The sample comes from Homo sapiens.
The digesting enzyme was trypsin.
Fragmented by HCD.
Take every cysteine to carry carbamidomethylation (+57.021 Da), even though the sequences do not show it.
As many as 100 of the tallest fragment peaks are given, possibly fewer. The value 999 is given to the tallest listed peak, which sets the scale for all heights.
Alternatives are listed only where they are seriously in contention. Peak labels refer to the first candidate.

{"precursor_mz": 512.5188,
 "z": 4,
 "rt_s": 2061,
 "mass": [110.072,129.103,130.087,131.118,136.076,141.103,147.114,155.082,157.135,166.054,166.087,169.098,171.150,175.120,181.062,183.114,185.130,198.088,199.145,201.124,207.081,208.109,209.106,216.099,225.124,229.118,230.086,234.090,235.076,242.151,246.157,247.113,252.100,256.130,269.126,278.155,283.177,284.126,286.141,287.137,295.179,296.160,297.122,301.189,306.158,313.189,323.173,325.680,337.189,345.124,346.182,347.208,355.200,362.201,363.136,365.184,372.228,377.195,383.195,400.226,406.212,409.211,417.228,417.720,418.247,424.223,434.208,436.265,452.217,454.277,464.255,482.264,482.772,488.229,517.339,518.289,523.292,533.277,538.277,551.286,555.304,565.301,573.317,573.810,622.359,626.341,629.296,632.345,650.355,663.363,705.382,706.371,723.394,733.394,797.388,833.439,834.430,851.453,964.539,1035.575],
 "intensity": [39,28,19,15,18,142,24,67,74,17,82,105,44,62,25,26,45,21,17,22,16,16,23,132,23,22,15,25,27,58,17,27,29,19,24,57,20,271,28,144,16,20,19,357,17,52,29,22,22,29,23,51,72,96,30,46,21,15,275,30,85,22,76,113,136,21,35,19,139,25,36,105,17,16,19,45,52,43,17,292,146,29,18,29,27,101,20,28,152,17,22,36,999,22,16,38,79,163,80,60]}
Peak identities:
* 175.120 = y1 +R
* 246.157 = y2 +A
* 347.208 = y3 +T
* 418.247 = y4 +A
* 555.304 = y5 +H
* 278.155 = y5++
* 626.341 = y6 +A
* 723.394 = y7 +P
* 362.201 = y7++
* 851.453 = y8 +Q
* 964.539 = y9 +I
* 482.772 = y9++
* 1035.575 = y10 +A
* 518.289 = y10++
* 169.098 = b2 +PA
* 323.173 = b4 +PG
* 452.217 = b5 +E
* 551.286 = b6 +V
* 650.355 = b7 +V
* 797.388 = b8 +M[Oxidation]
* 538.277 = y5-NH3
* 705.382 = y7-H2O
* 706.371 = y7-NH3
* 833.439 = y8-H2O
* 834.430 = y8-NH3
* 417.228 = y8-H2O++
* 417.720 = y8-NH3++
* 573.317 = y11-H2O++
* 573.810 = y11-NH3++
* 434.208 = b5-H2O
* 533.277 = b6-H2O
* 632.345 = b7-H2O
* 733.394 = b8-CH4SO
* 141.103 = a2
* 295.179 = a4
* 424.223 = a5
* 523.292 = a6
* 622.359 = a7
* 155.082 = int(PG)
* 157.135 = int(AI-CO)
* 171.150 = int(VV-CO)
* 185.130 = int(AI)
* 198.088 = int(SQ-H2O)
* 199.145 = int(VV)
* 201.124 = int(EV-CO)
* 207.081 = int(M[Oxidation]S-CO)
* 209.106 = int(AH)
* 216.099 = int(SQ)
* 229.118 = int(EV)
* 235.076 = int(M[Oxidation]S)
* 242.151 = int(IQ)
* 247.113 = int(VM[Oxidation])
* 269.126 = int(SQA-H2O)
* 284.126 = int(PGE)
* 286.141 = int(GEV)
* 287.137 = int(SQA)
* 306.158 = int(PAH)
* 313.189 = int(QAI)
* 345.124 = int(M[Oxidation]SQ-H2O)
* 346.182 = int(VVM[Oxidation])
* 363.136 = int(M[Oxidation]SQ)
* 377.195 = int(PAHA)
* 383.195 = int(PGEV)
* 482.264 = int(PGEVV)
* 629.296 = int(PGEVVM[Oxidation])
* 110.072 = immonium H
ID: PAPGEVVM[Oxidation]SQAIQPAHATAR (0.99)
Precursor mass error: +7.0 ppm
Backbone bonds with an ion: 16 of 19
Protein's organism: Homo sapiens